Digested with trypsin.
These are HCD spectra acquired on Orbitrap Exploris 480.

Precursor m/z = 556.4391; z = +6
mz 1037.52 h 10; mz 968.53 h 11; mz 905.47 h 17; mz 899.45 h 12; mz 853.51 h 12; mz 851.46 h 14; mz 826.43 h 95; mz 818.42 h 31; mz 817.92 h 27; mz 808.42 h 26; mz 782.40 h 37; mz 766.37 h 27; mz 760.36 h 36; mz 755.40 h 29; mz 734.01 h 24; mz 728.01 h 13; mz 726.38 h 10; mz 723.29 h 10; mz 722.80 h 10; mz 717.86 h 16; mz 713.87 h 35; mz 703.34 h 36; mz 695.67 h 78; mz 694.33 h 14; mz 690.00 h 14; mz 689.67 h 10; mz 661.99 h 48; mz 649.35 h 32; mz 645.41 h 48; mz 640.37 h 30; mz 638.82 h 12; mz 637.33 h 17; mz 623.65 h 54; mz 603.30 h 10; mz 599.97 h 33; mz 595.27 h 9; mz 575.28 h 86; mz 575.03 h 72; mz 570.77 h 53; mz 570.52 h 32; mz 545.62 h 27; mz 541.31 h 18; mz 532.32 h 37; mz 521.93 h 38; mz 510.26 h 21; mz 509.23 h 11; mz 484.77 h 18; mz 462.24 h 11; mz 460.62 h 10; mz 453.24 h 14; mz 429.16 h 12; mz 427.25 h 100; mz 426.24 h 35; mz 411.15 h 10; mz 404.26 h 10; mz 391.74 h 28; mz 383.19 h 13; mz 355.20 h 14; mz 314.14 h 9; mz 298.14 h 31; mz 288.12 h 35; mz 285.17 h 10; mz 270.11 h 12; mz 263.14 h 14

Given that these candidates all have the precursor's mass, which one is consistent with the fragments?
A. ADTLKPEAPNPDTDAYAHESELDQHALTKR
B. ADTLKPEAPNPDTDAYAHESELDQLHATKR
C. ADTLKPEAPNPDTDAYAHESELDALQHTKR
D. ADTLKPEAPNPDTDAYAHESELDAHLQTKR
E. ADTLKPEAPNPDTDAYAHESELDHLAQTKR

Answer: D

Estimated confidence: confident
Fragment matches: {"270.11": "b3-H2O", "285.17": "y7+++", "288.12": "b3", "298.14": "PEA internal", "314.14": "PDT internal", "355.20": "KPE internal", "383.19": "b4-H2O", "391.74": "y6++", "404.26": "y3", "426.24": "KPEA internal", "427.25": "y7++", "429.16": "PDTD internal", "453.24": "b9-H2O++", "462.24": "b9++", "484.77": "y8++", "509.23": "PEAPN internal", "510.26": "b10-H2O++", "521.93": "y13+++", "532.32": "y4", "541.31": "y9++", "545.62": "y14+++", "599.97": "y15+++", "623.65": "y16+++", "645.41": "y5", "649.35": "y11++", "661.99": "y17+++", "695.67": "y18+++", "713.87": "y12++", "734.01": "y19+++", "755.40": "b7", "766.37": "y20+++", "782.40": "y13++", "808.42": "b8-H2O", "817.92": "y14++", "818.42": "y14++ isotope", "826.43": "b8", "853.51": "y7", "899.45": "y15++", "905.47": "b9-H2O", "968.53": "y8", "1037.52": "b10"}